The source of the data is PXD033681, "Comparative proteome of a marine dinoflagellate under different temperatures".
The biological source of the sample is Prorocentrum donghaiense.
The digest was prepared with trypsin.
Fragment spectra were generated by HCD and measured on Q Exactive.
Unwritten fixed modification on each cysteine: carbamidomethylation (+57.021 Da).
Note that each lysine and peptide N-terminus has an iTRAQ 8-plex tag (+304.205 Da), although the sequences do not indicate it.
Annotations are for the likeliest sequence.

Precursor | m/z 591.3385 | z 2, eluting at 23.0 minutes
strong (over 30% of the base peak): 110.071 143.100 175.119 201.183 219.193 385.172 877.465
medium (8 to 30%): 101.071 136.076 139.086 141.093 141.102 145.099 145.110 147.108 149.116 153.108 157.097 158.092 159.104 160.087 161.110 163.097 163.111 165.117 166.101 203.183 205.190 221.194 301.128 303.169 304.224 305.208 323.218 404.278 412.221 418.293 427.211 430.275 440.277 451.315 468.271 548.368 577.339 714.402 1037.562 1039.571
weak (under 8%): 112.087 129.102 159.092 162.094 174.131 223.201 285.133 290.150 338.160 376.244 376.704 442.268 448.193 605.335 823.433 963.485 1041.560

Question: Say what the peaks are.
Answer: 175.119 is y1 +R, 430.275 is y4 +AAL, 577.339 is y5 +F, 714.402 is y6 +H, 468.271 is b1 +Y, 605.335 is b2 +H, 823.433 is b4 +FA, 412.221 is b4++, 158.092 is y1-NH3, 440.277 is a1, 290.150 is int. FAA, 110.071 is Imm-H, 112.087 is Imm-R-NH3, 136.076 is Imm-Y, 305.208 is cleaved tag

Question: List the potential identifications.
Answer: YHFAALR, 98%